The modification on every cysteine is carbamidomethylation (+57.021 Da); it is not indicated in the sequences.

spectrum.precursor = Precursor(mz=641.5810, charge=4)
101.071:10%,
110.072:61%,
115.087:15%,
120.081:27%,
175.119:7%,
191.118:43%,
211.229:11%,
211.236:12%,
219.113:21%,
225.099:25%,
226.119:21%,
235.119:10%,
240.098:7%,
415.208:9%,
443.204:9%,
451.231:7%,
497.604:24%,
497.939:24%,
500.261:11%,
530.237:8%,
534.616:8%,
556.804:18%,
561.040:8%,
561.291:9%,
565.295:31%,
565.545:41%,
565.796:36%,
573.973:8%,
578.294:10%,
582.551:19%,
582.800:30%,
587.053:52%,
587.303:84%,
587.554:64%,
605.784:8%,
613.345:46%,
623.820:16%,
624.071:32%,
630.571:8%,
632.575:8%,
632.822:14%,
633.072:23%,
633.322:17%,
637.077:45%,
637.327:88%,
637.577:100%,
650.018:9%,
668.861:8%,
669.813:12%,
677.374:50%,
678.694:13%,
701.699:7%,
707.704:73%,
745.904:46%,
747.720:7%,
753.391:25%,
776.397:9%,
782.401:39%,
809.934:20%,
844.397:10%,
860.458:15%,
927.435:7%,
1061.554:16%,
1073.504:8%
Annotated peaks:
m/z 101.071: Imm-Q
m/z 110.072: Imm-H
m/z 120.081: Imm-F
m/z 175.119: y1+
m/z 191.118: a2+
m/z 219.113: b2+
m/z 225.099: int(SH)
m/z 415.208: a4+
m/z 443.204: b4+
m/z 497.604: y12+++
m/z 497.939: y12+++ 13C
m/z 500.261: y8++
m/z 530.237: b5+
m/z 556.804: y9++
m/z 565.295: y19++++
m/z 565.545: y19++++ 13C
m/z 565.796: y19++++ 13C2
m/z 573.973: y14+++
m/z 587.053: y20++++
m/z 587.303: y20++++ 13C
m/z 587.554: y20++++ 13C2
m/z 605.784: b11++
m/z 613.345: y10++
m/z 623.820: y21++++
m/z 624.071: y21++++ 13C
m/z 637.077: prec-H2O++++
m/z 637.327: prec-NH3++++
m/z 637.577: prec-NH3++++ 13C
m/z 668.861: y11-NH3++
m/z 669.813: b12++
m/z 677.374: y11++
m/z 678.694: y17+++
m/z 707.704: y18+++
m/z 745.904: y12++
m/z 753.391: y19+++
m/z 782.401: y20+++
m/z 809.934: y13++
m/z 844.397: b8+
m/z 860.458: y14++
m/z 927.435: b9-H2O+
m/z 1073.504: b10+
What it could be:
- AFSHSSNLTQHQLLHTGERPFR (prob. 0.99)
Calculated mass: 2562.2840 Da
Cleavages seen: 13 of 21
Species: Homo sapiens
Order not fixed by the main ion series: S6-L8, H15-F21

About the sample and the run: The sample under study is from Homo sapiens. Sample details: strain: U2OS; material: cells; method: Q Exactive HF; fraction: F6. Proteins were proteolysed with trypsin. Method used for fragmentation: HCD.